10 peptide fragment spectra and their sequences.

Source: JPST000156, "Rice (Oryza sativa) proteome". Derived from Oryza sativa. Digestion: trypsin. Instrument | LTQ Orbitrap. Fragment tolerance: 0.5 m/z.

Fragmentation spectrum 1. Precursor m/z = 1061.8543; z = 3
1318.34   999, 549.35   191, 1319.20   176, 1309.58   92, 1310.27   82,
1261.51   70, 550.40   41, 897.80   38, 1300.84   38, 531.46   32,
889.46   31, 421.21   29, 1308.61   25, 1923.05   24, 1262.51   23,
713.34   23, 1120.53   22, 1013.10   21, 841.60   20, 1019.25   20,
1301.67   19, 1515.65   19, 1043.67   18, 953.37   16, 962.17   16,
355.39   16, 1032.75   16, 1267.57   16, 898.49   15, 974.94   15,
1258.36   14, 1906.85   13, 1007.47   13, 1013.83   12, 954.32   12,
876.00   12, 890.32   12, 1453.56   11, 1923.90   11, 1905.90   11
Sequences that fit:
1) FNGGGHVNHSIFWNNLKPISEGGGDPPHAK, probability 90%
Monoisotopic mass: 3182.5435 Da
Explained intensity: 69%
Taxon: Oryza sativa
Marked peaks:
* 549.35 = y5
* 1261.51 = y13
* 1007.47 = b10
* 1120.53 = b11 +I
* 1267.57 = b12 +F
* 897.80 = b16^2+
* 1923.05 = b17 +K
* 1318.34 = b25^2+
* 531.46 = y5-H2O
* 1309.58 = b25-NH3^2+ or b25-H2O^2+
* 550.40 = y5 iso1
* 1262.51 = y13 iso1
* 1923.90 = b17 iso1

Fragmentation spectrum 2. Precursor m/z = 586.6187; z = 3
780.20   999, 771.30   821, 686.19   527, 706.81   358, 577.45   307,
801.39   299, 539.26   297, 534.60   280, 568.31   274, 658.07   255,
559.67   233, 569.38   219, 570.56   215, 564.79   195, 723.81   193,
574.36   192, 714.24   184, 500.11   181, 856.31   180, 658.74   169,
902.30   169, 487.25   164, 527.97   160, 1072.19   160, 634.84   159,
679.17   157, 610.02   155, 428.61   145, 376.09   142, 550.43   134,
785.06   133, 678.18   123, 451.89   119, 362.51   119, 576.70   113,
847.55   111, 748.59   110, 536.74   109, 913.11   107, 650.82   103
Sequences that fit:
1) VVIGMDVAASEFYNDK, probability 99%
Monoisotopic mass: 1756.8342 Da
Explained intensity: 45%
Marked peaks:
* 376.09 = y3 +NDK
* 539.26 = y4 +Y
* 686.19 = y5 +F
* 902.30 = y7 +SE
* 487.25 = y8^2+ +A
* 723.81 = y13^2+
* 780.20 = y14^2+ +I
* 500.11 = b5
* 714.24 = b7 +DV
* 856.31 = b9 +AA
* 428.61 = b9^2+
* 536.74 = b11^2+ +SE
* 771.30 = y14-H2O^2+

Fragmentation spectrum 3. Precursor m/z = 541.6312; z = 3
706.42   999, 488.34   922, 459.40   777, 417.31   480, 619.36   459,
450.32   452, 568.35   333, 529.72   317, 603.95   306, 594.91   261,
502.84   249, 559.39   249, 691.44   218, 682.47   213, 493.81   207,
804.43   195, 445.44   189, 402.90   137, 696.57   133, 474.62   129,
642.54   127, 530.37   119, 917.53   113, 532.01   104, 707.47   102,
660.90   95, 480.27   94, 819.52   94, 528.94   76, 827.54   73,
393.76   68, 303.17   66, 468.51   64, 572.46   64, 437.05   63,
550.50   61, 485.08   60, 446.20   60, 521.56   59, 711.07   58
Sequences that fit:
1) IKHTGPGLLSMANAGR, probability 99%
Monoisotopic mass: 1621.8722 Da
Explained intensity: 82%
Marked peaks:
* 303.17 = y3 +AGR
* 417.31 = y4 +N
* 488.34 = y5 +A
* 619.36 = y6 +M
* 706.42 = y7 +S
* 819.52 = y8 +L
* 572.46 = y12^2+
* 480.27 = b4
* 804.43 = b8
* 402.90 = b8^2+
* 917.53 = b9 +L
* 459.40 = b9^2+
* 502.84 = b10^2+ +S
* 568.35 = b11^2+ +M
* 603.95 = b12^2+ +A
* 660.90 = b13^2+ +N
* 696.57 = b14^2+ +A
* 682.47 = y14-H2O^2+
* 393.76 = b8-H2O^2+
* 450.32 = b9-H2O^2+
* 493.81 = b10-H2O^2+
* 559.39 = b11-H2O^2+
* 594.91 = b12-H2O^2+
* 691.44 = b7 or y14^2+
* 707.47 = y7 iso1

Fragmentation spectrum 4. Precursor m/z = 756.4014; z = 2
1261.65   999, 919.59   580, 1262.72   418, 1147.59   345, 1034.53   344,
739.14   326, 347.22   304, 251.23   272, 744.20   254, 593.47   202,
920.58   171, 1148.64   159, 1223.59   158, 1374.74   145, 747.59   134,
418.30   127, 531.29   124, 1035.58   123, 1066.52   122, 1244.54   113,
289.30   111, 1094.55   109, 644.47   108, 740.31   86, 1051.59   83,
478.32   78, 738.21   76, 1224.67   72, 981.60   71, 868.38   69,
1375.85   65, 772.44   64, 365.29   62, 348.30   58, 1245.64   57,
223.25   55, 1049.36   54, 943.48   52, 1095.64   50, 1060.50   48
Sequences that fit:
1) HLNLDFQLLEGGR, probability 99%
Monoisotopic mass: 1510.7892 Da
Explained intensity: 85%
Taxon: Oryza sativa
Marked peaks:
* 289.30 = y3 +GGR
* 418.30 = y4 +E
* 531.29 = y5 +L
* 644.47 = y6 +L
* 772.44 = y7 +Q
* 919.59 = y8 +F
* 1034.53 = y9 +D
* 1147.59 = y10 +L
* 1261.65 = y11 +N
* 1374.74 = y12 +L
* 251.23 = b2 +HL
* 365.29 = b3 +N
* 478.32 = b4 +L
* 593.47 = b5 +D
* 868.38 = b7 +FQ
* 981.60 = b8 +L
* 1094.55 = b9 +L
* 1223.59 = b10 +E
* 1244.54 = y11-NH3
* 347.22 = b3-H2O
* 223.25 = a2
* 1066.52 = a9
* 747.59 = precursor-H2O^2+
* 920.58 = y8 iso1
* 1035.58 = y9 iso1
* 1095.64 = b9 iso1
* 1148.64 = y10 iso1
* 1224.67 = b10 iso1
* 1245.64 = y11-NH3 iso1
* 1262.72 = y11 iso1
* 1375.85 = y12 iso1

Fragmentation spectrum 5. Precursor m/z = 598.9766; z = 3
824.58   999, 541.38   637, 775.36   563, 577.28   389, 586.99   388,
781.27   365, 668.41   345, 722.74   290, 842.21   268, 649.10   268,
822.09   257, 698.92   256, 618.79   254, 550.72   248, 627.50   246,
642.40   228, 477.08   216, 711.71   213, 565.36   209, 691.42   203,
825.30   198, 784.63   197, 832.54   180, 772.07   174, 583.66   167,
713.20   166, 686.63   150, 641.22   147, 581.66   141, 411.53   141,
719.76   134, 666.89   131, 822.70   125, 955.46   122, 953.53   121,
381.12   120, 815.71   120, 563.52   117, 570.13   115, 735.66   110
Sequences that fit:
1) INLTPVALMEATC[Carbamidomethyl]FSK, probability 90%
Monoisotopic mass: 1793.9056 Da
Explained intensity: 33%
Taxon: Oryza sativa
Marked peaks:
* 381.12 = y3 +FSK
* 541.38 = y4 +C[Carbamidomethyl]
* 642.40 = y5 +T
* 713.20 = y6 +A
* 842.21 = y7 +E
* 784.63 = y14^2+
* 953.53 = b9
* 577.28 = b11^2+ +EA
* 781.27 = b14^2+ +TC[Carbamidomethyl]F
* 668.41 = y12-H2O^2+
* 691.42 = b7-H2O
* 825.30 = y7-NH3 or b15^2+

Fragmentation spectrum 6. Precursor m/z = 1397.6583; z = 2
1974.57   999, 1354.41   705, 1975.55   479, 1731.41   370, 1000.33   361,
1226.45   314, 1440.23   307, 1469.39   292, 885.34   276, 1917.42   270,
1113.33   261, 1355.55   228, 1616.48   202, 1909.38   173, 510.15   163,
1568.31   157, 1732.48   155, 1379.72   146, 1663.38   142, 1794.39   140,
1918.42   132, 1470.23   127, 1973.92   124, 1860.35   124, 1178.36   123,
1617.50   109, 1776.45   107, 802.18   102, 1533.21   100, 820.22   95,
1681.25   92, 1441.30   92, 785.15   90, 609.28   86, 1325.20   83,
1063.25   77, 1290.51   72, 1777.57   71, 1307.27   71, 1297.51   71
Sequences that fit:
1) ATNGDTFLGGEDFDGALLDYLVSEFK, probability 99%
Monoisotopic mass: 2793.3021 Da
Explained intensity: 91%
Taxon: Oryza sativa
Marked peaks:
* 510.15 = y4
* 609.28 = y5 +V
* 885.34 = y7 +YL
* 1000.33 = y8 +D
* 1113.33 = y9 +L
* 1226.45 = y10 +L
* 1297.51 = y11 +A
* 1354.41 = y12 +G
* 1469.39 = y13 +D
* 1616.48 = y14 +F
* 1731.41 = y15 +D
* 1917.42 = y17 +GE
* 1974.57 = y18 +G
* 820.22 = b8
* 1063.25 = b11 +GGE
* 1178.36 = b12 +D
* 1325.20 = b13 +F
* 1440.23 = b14 +D
* 1568.31 = b16 +GA
* 1681.25 = b17 +L
* 1794.39 = b18 +L
* 1909.38 = b19 +D
* 802.18 = b8-H2O
* 1307.27 = b13-H2O
* 1663.38 = b17-H2O
* 1776.45 = b18-H2O
* 1355.55 = y12 iso1
* 1441.30 = b14 iso1
* 1470.23 = y13 iso1
* 1617.50 = y14 iso1
* 1732.48 = y15 iso1
* 1918.42 = y17 iso1
* 1975.55 = y18 iso1

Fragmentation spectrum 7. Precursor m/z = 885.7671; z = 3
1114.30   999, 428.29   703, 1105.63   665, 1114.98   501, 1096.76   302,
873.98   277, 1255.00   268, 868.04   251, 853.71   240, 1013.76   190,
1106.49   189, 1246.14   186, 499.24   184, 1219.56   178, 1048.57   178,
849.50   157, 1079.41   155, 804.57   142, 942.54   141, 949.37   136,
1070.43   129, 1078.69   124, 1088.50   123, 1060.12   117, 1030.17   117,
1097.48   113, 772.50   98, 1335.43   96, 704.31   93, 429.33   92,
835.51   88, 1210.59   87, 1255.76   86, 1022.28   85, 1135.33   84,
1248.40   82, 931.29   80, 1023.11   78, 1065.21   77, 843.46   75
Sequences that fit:
1) EYKSDVNIVSNASC[Carbamidomethyl]TTNC[Carbamidomethyl]LAPLAK, probability 99%
Monoisotopic mass: 2654.2680 Da
Explained intensity: 59%
Marked peaks:
* 428.29 = y4
* 499.24 = y5 +A
* 772.50 = y7 +C[Carbamidomethyl]L
* 1088.50 = y10 +TTN
* 1248.40 = y11 +C[Carbamidomethyl]
* 1335.43 = y12 +S
* 804.57 = y15^2+ +SNA
* 853.71 = y16^2+ +V
* 949.37 = b8
* 1048.57 = b9 +V
* 942.54 = b17^2+
* 1022.28 = b18^2+ +C[Carbamidomethyl]
* 1079.41 = b19^2+ +L
* 1114.30 = b20^2+ +A
* 1219.56 = b22^2+ +PL
* 1065.21 = y20-H2O^2+
* 931.29 = b8-H2O
* 1105.63 = b20-H2O^2+
* 1210.59 = b22-H2O^2+
* 1246.14 = b23-H2O^2+
* 429.33 = y4 iso1

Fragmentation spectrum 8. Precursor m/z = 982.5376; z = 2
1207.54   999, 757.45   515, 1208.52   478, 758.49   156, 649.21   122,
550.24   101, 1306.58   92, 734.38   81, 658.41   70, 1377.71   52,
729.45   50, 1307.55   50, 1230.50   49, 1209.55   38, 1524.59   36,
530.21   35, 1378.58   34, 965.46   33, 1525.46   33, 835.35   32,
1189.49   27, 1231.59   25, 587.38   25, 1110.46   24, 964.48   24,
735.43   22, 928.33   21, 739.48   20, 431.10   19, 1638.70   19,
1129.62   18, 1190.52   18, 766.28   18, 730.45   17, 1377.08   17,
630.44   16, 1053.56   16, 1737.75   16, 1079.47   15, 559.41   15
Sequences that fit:
1) KVVLFAVPGAFTPTC[Carbamidomethyl]TQK, probability 90%
Monoisotopic mass: 1963.0601 Da
Explained intensity: 82%
Marked peaks:
* 734.38 = y6
* 835.35 = y7 +T
* 1110.46 = y10 +GAF
* 1207.54 = y11 +P
* 1306.58 = y12 +V
* 1377.71 = y13 +A
* 1524.59 = y14 +F
* 587.38 = b5
* 658.41 = b6 +A
* 757.45 = b7 +V
* 1129.62 = b11
* 1189.49 = y11-H2O
* 739.48 = b7-H2O
* 630.44 = a6
* 729.45 = a7
* 735.43 = y6 iso1
* 758.49 = b7 iso1
* 1208.52 = y11 iso1
* 1307.55 = y12 iso1
* 1378.58 = y13 iso1
* 1525.46 = y14 iso1

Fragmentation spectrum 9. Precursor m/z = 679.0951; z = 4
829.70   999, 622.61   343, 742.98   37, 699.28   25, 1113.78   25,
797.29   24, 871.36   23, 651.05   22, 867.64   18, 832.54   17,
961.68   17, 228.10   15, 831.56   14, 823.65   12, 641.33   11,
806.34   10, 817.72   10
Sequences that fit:
1) INPYMSSPC[Carbamidomethyl]HIELILSEKEEPVK, probability 90%
Monoisotopic mass: 2712.3503 Da
Explained intensity: 68%
Taxon: Oryza sativa
Marked peaks:
* 1113.78 = y19^2+
* 742.98 = y19^3+
* 797.29 = y20^3+ +Y
* 829.70 = y21^3+ +P
* 651.05 = b11^2+

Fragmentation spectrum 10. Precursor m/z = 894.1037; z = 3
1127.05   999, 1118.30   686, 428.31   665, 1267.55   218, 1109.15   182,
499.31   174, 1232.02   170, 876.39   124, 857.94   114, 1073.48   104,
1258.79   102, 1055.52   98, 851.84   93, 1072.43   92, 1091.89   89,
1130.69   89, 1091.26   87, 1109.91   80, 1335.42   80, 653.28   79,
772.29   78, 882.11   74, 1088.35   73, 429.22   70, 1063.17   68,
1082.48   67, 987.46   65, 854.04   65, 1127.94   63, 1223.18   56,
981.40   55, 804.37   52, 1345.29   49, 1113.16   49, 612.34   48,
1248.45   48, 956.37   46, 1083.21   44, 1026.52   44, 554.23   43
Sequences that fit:
1) EYKPDIDIVSNASC[Carbamidomethyl]TTNC[Carbamidomethyl]LAPLAK, probability 99%
Monoisotopic mass: 2679.2884 Da
Explained intensity: 70%
Marked peaks:
* 428.31 = y4
* 499.31 = y5 +A
* 612.34 = y6 +L
* 772.29 = y7 +C[Carbamidomethyl]
* 987.46 = y9 +TN
* 1088.35 = y10 +T
* 1248.45 = y11 +C[Carbamidomethyl]
* 1335.42 = y12 +S
* 804.37 = y15^2+ +SNA
* 854.04 = y16^2+ +V
* 1130.69 = y21^2+
* 1073.48 = b9
* 1091.89 = b19^2+
* 1127.05 = b20^2+ +A
* 1232.02 = b22^2+ +PL
* 956.37 = b8-H2O
* 1055.52 = b9-H2O
* 1223.18 = b22-H2O^2+
* 1258.79 = b23-H2O^2+
* 1118.30 = b20-H2O^2+ or b20-NH3^2+
* 429.22 = y4 iso1